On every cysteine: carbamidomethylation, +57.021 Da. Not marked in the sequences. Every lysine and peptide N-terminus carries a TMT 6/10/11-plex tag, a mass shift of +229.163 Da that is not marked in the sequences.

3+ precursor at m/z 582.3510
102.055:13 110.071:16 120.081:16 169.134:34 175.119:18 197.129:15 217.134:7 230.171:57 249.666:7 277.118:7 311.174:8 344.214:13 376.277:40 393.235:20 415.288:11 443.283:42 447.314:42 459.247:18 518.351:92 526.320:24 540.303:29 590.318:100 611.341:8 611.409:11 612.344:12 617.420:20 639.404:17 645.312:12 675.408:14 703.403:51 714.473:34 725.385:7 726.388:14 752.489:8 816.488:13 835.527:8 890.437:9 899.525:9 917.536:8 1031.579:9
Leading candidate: NVM(ox)ILTNPVAAK (secure, 99%)
Monoisotopic mass: 1744.0323 Da
Error: -0.6 ppm
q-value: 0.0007
Protein: Testin (TES, Q9UGI8)
Protein positions: 90-101
Species: Homo sapiens
Assigned peaks: y1 at 376.28; y2 at 447.31; y3 at 518.35; y4 at 617.42; y5 at 714.47; b1 at 344.21; b2 at 443.28; b3 at 590.32; b4 at 703.40; b5 at 816.49; b6 at 917.54; b7 at 1031.58; b3-CH4SO at 526.32; b4-CH4SO at 639.40; b5-CH4SO at 752.49; b6-H2O at 899.53; a2 at 415.29; a4 at 675.41; internal PV-CO at 169.13; internal PV at 197.13; internal NPV at 311.17; tag ion at 230.17

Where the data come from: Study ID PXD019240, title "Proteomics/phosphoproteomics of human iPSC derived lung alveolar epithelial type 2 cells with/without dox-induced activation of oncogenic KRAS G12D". Sample from Homo sapiens. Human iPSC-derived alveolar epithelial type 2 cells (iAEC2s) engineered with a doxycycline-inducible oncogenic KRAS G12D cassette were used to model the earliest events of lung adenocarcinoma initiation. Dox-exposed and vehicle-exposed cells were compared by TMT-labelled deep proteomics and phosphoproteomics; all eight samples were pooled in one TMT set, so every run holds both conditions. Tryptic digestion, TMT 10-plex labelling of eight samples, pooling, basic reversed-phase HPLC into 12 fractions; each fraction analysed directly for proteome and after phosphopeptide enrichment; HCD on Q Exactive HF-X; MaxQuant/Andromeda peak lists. Enzyme used for proteolysis: trypsin. Acquisition instrument: Q Exactive HF-X. Fragments with a clear isotope pattern were recalculated as singly charged ions.